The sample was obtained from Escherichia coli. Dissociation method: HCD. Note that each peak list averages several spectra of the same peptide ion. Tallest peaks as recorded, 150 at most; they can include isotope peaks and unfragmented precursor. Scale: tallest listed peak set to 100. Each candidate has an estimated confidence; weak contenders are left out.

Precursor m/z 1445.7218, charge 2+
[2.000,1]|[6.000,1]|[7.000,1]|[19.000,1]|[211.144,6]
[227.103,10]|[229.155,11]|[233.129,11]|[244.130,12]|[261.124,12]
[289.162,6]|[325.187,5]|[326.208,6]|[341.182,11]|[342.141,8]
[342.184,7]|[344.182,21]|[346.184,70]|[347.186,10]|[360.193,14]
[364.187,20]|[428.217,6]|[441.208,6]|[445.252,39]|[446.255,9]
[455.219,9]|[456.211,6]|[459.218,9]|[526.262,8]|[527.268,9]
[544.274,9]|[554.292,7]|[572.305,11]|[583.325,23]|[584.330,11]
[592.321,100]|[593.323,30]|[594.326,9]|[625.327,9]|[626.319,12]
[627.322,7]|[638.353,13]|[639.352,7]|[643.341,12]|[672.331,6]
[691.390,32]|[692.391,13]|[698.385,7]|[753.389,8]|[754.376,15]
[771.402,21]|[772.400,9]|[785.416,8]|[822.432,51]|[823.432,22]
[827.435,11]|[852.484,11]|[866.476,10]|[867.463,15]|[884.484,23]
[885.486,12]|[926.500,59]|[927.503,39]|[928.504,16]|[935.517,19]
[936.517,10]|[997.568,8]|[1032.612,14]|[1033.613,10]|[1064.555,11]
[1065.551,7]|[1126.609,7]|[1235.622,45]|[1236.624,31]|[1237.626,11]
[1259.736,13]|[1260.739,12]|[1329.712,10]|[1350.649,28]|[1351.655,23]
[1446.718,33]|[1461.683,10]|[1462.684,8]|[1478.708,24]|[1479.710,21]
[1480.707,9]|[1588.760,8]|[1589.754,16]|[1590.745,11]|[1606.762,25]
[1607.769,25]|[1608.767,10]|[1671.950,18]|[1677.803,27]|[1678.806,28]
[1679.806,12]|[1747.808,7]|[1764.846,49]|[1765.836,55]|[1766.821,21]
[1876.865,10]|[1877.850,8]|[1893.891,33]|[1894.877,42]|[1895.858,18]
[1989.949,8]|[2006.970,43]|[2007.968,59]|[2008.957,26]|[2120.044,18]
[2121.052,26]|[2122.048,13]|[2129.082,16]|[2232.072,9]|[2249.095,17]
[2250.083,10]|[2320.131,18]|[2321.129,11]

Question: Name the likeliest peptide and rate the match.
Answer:
1. VSNSALAQILESAQQDGNEIMVFVGNR, 99%

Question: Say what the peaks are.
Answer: 289.162 [y2], 346.184 [y3], 347.186 [y3 iso1], 441.208 [b5-18], 445.252 [y4], 446.255 [y4 iso1], 459.218 [b5], 554.292 [b6-18], 572.305 [b6], 592.321 [y5], 593.323 [y5 iso1], 594.326 [y5 iso2], 625.327 [b7-18], 626.319 [b7-17], 627.322 [b7-17 iso1], 643.341 [b7], 691.390 [y6], 692.391 [y6 iso1], 753.389 [b8-18], 754.376 [b8-17], 771.402 [b8], 772.400 [b8 iso1], 822.432 [y7], 823.432 [y7 iso1], 866.476 [b9-18], 867.463 [b9-17], 884.484 [b9], 885.486 [b9 iso1], 935.517 [y8], 936.517 [y8 iso1], 997.568 [b10], 1064.555 [y9], 1065.551 [y9 iso1], 1126.609 [b11], 1235.622 [y11], 1236.624 [y11 iso1], 1237.626 [y11 iso2], 1350.649 [y12], 1351.655 [y12 iso1], 1461.683 [y13-17], 1462.684 [y13-17 iso1], 1478.708 [y13], 1479.710 [y13 iso1], 1480.707 [y13 iso2], 1588.760 [y14-18], 1606.762 [y14], 1607.769 [y14 iso1], 1608.767 [y14 iso2], 1677.803 [y15], 1678.806 [y15 iso1], 1679.806 [y15 iso2], 1747.808 [y16-17], 1764.846 [y16], 1765.836 [y16 iso1], 1766.821 [y16 iso2], 1876.865 [y17-17], 1877.850 [y17-17 iso1], 1893.891 [y17], 1894.877 [y17 iso1], 1895.858 [y17 iso2], 1989.949 [y18-17], 2006.970 [y18], 2007.968 [y18 iso1], 2008.957 [y18 iso2], 2120.044 [y19], 2121.052 [y19 iso1], 2122.048 [y19 iso2]

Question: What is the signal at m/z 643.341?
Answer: Peak at m/z 643.341, assigned b7: the first 7 residues (VSNSALA), charge 1+.

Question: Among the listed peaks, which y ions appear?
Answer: y2, y3, y4, y5, y6, y7, y8, y9, y11, y12, y13, y14, y15, y16, y17, y18 and y19.